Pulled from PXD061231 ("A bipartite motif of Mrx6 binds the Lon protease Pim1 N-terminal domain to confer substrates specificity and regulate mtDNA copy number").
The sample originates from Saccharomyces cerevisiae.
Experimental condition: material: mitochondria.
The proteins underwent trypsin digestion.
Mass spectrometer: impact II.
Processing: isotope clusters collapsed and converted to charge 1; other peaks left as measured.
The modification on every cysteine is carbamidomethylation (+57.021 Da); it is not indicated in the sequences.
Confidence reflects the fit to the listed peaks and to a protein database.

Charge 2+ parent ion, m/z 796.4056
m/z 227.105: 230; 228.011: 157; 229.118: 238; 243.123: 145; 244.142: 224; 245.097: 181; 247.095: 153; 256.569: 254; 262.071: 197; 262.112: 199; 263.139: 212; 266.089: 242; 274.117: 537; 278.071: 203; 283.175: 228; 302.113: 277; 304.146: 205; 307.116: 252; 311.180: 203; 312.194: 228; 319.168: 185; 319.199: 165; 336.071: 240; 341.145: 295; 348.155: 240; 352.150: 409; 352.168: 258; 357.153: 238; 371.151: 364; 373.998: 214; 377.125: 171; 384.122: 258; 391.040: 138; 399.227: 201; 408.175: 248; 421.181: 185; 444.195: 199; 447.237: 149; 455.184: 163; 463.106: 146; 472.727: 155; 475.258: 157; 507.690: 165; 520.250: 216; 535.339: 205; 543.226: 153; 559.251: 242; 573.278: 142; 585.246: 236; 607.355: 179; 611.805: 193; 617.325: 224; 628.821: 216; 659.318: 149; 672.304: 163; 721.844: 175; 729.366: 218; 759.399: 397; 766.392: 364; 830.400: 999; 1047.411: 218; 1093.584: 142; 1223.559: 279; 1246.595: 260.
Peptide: TSYITPVPGGVGPM(+15.99)TV (confidence 30%) / other (confidence 70%)
Labelled peaks: 520.250 [y5] | 830.400 [y9] | 352.150 [b3 +TSY] | 348.155 [y3-18] | 399.227 [y4-64]